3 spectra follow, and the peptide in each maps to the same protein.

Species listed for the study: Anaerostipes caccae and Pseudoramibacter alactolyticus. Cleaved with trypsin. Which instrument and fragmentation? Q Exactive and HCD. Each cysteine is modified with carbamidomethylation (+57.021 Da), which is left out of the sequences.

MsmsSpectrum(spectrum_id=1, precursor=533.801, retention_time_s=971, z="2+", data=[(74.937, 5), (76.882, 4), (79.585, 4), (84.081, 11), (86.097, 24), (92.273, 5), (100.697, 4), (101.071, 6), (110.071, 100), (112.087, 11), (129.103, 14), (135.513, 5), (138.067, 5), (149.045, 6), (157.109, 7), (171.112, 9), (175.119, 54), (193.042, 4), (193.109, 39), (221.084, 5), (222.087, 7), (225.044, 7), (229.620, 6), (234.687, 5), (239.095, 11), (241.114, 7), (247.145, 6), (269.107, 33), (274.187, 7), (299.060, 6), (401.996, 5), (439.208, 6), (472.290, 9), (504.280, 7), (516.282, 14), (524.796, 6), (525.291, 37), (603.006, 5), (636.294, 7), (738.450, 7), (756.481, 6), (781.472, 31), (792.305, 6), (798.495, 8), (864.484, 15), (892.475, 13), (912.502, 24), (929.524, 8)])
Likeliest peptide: HMGIRPTVR - 99%
Peaks accounted for: imm(L/I) (86.097), imm(H) (110.071), imm(R-NH3) (112.087), y1-H2O (157.109), int GI (171.112), y1 (175.119), a2 (241.114), b2 (269.107), y2 (274.187), b4 (439.208), y4 (472.290), prec-H2O++ (524.796), prec-NH3++ (525.291), y7-NH3 (781.472), y7 (798.495), a8 (864.484), b8 (892.475), y8-NH3 (912.502), y8 (929.524)

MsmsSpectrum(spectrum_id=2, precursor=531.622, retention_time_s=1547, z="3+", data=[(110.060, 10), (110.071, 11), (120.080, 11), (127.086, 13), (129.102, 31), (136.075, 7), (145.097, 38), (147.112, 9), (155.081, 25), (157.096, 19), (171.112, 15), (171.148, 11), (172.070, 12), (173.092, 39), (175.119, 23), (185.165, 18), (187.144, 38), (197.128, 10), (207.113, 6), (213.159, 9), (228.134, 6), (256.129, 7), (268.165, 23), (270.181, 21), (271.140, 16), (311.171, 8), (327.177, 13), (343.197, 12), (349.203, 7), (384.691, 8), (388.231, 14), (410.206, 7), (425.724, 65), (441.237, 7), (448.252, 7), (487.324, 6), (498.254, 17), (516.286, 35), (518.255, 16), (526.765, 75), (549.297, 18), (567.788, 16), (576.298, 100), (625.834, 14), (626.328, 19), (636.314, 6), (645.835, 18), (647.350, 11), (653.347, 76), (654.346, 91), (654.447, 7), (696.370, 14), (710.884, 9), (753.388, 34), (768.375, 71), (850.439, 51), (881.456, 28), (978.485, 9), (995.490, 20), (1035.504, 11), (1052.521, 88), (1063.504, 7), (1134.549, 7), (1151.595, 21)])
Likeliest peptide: ATIGVVGNLDHQNVR - 99%
Peaks accounted for: imm(H) (110.071), int GV-CO (129.102), a2 (145.097), b2-H2O (155.081), int GV (157.096), int IG (171.112), int GN (172.070), b2 (173.092), y1 (175.119), int NL (228.134), b3-H2O (268.165), int IGV (270.181), int VGN (271.140), y5++ (327.177), b4 (343.197), y6++ (384.691), y3 (388.231), y7++ (441.237), y8++ (498.254), y4 (516.286), y9-NH3++ (518.255), y9++ (526.765), y10-NH3++ (567.788), y10++ (576.298), y11++ (625.834), y12-NH3++ (645.835), y5 (653.347), y12++ (654.346), y13++ (710.884), y6 (768.375), y7 (881.456), y9-NH3 (1035.504), y9 (1052.521), y10 (1151.595)

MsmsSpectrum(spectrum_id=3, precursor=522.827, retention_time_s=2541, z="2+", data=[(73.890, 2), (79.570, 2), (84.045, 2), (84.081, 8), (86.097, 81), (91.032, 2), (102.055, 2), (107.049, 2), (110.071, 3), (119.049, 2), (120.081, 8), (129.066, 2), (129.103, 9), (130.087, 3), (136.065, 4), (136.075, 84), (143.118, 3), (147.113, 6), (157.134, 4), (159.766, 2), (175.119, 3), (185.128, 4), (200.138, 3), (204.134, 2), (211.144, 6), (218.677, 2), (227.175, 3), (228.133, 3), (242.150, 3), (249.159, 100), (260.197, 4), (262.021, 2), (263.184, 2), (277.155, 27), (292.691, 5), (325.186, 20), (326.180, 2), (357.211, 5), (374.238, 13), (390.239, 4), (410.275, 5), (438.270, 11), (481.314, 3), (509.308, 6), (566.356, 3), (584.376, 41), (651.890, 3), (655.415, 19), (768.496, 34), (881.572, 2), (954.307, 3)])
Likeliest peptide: YILAPLNLK - 99%
Peaks accounted for: imm(K-NH3) (84.081), imm(L/I) (86.097), y1-H2O (129.103), y1-NH3 (130.087), imm(Y) (136.075), y1 (147.113), int LA-CO (157.134), int LA (185.128), int LN-CO (200.138), int PL (211.144), int IL (227.175), int LN (228.133), a2 (249.159), y2 (260.197), b2 (277.155), y5++ (292.691), int PLN (325.186), y3-NH3 (357.211), y3 (374.238), b3 (390.239), int PLNL (438.270), y5 (584.376), y6 (655.415), y7 (768.496), y8 (881.572)

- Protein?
  Large ribosomal subunit protein uL2 (rplB, E6MHM3, Pseudoramibacter alactolyticus).

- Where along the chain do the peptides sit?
  YILAPLNLK (103-111), ATIGVVGNLDHQNVR (190-204), HMGIRPTVR (213-221).

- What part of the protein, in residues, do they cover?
  Covered residues: 33/277 (12%).